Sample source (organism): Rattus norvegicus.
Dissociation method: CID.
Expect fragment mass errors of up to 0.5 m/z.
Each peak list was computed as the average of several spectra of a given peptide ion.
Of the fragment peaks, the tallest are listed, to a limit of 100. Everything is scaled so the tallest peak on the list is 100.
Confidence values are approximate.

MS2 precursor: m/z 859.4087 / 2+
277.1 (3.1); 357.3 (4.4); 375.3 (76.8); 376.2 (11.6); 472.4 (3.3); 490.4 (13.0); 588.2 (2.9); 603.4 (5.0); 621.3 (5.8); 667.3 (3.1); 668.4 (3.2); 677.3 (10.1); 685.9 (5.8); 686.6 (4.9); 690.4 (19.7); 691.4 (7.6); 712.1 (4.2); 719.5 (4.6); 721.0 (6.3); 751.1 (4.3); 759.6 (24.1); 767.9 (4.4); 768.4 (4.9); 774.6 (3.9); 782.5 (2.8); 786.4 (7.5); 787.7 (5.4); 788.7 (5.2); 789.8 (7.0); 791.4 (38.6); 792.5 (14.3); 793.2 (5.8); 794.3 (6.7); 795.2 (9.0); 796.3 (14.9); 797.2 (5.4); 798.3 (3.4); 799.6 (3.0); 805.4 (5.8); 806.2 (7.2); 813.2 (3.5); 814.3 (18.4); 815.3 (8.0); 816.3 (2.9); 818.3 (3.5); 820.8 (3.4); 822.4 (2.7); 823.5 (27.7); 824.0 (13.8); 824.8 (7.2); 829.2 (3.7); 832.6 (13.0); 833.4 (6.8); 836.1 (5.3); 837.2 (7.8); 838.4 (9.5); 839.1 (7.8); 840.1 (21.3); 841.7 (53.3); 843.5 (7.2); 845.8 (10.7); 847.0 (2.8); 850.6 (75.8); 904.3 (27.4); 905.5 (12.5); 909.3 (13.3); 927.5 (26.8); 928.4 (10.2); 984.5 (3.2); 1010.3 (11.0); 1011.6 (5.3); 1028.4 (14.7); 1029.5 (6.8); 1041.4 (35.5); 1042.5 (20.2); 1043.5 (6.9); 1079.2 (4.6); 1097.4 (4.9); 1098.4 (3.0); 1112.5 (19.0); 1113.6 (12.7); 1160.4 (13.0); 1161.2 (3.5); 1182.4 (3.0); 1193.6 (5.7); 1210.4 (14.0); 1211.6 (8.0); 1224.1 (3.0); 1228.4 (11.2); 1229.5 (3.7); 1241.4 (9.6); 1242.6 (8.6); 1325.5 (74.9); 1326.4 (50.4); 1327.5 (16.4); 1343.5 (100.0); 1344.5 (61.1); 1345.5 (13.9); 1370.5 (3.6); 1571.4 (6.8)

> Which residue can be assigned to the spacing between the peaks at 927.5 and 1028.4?
The gap is 100.9, which matches threonine (T), residue mass 101.0.

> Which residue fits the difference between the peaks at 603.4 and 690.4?
Spacing 87.0 -> serine (S), residue mass 87.0.

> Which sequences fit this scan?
{"EAFEEAHLTSLDPMK": 0.99}

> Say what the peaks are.
375.3 y3 +PMK
490.4 y4 +D
603.4 y5 +L
690.4 y6 +S
791.4 y7 +T
904.3 y8 +L
1041.4 y9 +H
1112.5 y10 +A
1241.4 y11 +E
621.3 y11 2+
1370.5 y12 +E
685.9 y12 2+
759.6 y13 2+ +F
795.2 y14 2+ +A
677.3 b6
814.3 b7 +H
927.5 b8 +L
1028.4 b9 +T
1228.4 b11 +SL
1343.5 b12 +D
588.2 b5-H2O
796.3 b7-H2O
909.3 b8-H2O
1010.3 b9-H2O
1097.4 b10-H2O
1210.4 b11-H2O
1325.5 b12-H2O
850.6 precursor-H2O 2+
376.2 y3 iso1
691.4 y6 iso1
792.5 y7 iso1
797.2 b7-H2O iso1
815.3 b7 iso1
928.4 b8 iso1
1029.5 b9 iso1
1042.5 y9 iso1
1098.4 b10-H2O iso1
1113.6 y10 iso1
1211.6 b11-H2O iso1
1229.5 b11 iso1
1242.6 y11 iso1
1326.4 b12-H2O iso1
1344.5 b12 iso1

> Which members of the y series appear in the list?
y3, y4, y5, y6, y7, y8, y9, y10, y11, y12, y13 and y14.

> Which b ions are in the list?
b6, b7, b8, b9, b11 and b12.

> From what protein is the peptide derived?
Pyridoxine-5'-phosphate oxidase (Pnpo, O88794), residues 46 to 60.